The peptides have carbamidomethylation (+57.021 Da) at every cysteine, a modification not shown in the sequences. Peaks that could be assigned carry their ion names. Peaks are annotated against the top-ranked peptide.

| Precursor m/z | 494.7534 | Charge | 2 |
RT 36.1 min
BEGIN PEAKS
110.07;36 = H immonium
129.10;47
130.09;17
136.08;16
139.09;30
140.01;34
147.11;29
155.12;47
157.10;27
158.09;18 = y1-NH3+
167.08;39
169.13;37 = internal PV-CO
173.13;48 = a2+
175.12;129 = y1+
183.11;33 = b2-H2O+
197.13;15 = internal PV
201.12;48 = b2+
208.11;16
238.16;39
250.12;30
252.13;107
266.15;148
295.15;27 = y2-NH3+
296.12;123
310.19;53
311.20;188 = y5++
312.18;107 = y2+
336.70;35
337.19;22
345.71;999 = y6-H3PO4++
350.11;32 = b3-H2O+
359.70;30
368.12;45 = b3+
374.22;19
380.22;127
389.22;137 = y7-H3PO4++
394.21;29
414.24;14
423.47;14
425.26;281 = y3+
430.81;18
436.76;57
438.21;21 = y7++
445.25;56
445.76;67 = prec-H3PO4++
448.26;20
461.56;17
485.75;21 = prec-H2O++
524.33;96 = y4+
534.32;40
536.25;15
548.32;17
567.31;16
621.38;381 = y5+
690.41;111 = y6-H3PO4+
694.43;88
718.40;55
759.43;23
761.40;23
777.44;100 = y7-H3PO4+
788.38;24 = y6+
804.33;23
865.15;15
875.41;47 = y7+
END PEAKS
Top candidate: LSS(+79.97)PVLHR - 0.99
Modifications: phosphorylation on S3 | Molecular formula: C40H70N13O14P | Monoisotopic mass: 987.4903 Da | Cleavages seen: 7 of 7 | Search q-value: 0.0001 | Observed mass: 987.492 Da | Residues whose order the peaks leave open: none

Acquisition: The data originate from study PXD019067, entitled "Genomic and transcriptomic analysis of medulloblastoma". The analysed material came from Mus musculus. Experimental condition: material: cerebellar neural progenitor cells (primary culture); extract: phosphopeptides. The protein sample was treated with trypsin for digestion. The instrument used was LTQ Orbitrap Elite.